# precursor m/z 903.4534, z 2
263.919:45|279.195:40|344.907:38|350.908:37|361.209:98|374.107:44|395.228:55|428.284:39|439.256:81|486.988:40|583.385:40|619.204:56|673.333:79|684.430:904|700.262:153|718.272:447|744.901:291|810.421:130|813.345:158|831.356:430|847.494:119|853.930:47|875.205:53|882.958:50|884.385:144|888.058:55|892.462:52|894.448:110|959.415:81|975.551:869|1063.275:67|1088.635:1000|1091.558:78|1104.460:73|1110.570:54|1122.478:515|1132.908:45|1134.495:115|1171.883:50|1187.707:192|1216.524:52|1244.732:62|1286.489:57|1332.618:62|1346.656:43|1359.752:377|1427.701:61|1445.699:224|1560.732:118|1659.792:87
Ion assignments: 361.209 -> y3 +DVK, 684.430 -> y6 +PLI, 847.494 -> y7 +Y, 975.551 -> y9 +AG, 1088.635 -> y10 +L, 1187.707 -> y11 +V, 1244.732 -> y12 +G, 1359.752 -> y13 +N(deam), 744.901 -> y14 2+ +E, 810.421 -> y15 2+ +M, 619.204 -> b6, 718.272 -> b7 +V, 831.356 -> b8 +L, 959.415 -> b10 +AG, 1122.478 -> b11 +Y, 1332.618 -> b13 +PL, 1445.699 -> b14 +I, 1560.732 -> b15 +D, 1659.792 -> b16 +V, 700.262 -> b7-H2O, 813.345 -> b8-H2O, 884.385 -> b9-H2O, 1104.460 -> b11-H2O, 1427.701 -> b14-H2O, 894.448 -> parent-H2O 2+, 439.256 -> internal PLID
Top candidate: DAMEN(deam)GVLAGYPLIDVK
Confidence: 99%
Mods: deamidation on N5
Precursor error: +0.3 ppm
Backbone bonds with an ion: 13 of 16
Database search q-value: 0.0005
Protein match: Elongation factor G (fusA, P68790)
Protein's organism: Staphylococcus aureus
Residues whose order the peaks leave open: D1-A2, A9-G10, P12-L13

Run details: Sample source (organism): Staphylococcus aureus. Sample conditions: strain: USA300 JE2; material: cells; medium: tryptic soy agar with 100 mM MgCl2; time: 24 h growth; extract: streptavidin enrichment of probe-labelled proteins. The digest was prepared with trypsin. Fragment spectra were generated by CID and measured on LTQ Orbitrap.